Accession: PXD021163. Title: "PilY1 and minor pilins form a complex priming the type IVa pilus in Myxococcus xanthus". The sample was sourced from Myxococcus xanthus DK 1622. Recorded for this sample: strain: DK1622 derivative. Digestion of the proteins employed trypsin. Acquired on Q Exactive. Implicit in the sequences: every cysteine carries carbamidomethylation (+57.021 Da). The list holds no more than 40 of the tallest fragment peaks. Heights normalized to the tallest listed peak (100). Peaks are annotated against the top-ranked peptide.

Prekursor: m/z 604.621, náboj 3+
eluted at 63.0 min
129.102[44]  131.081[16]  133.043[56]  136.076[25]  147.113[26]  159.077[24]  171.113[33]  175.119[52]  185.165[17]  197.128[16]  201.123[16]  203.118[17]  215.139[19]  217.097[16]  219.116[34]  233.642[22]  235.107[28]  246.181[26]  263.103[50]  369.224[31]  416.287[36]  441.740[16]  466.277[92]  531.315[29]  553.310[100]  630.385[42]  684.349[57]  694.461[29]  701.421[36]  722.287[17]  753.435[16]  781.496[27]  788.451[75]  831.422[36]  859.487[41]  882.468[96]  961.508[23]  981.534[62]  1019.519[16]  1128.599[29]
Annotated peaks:
  147.113 y1+ +K
  246.181 y2+ +V
  416.287 y4+ +GI
  531.315 y5+ +D
  630.385 y6+ +V
  701.421 y7+ +A
  788.451 y8+ +S
  859.487 y9+ +A
  1019.519 y10+ +C
  263.103 b2+ +FD
  129.102 y1-H2O+
  235.107 a2+
  133.043 Imm-C(cam)
Potential peptides: {"FDVSDSAACASAVDGIVK": "high, 99%"}
PTMs: only the fixed ones; Molecular formula: C76H122N20O29S; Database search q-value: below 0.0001; Organism: Myxococcus xanthus; Residues the ladder does not order: F1-D2, V3-A8, G15-I16
Likely also present: LSRPEVAEVFMSPPPR/3 at m/z 604.65, with y1+ 175.119, b2+ 201.123, y3+ 369.224, y4+ 466.277, y5+ 553.310, y6+ 684.349, y7+ 831.422, b8+ 882.468, b9+ 981.534, b10+ 1128.599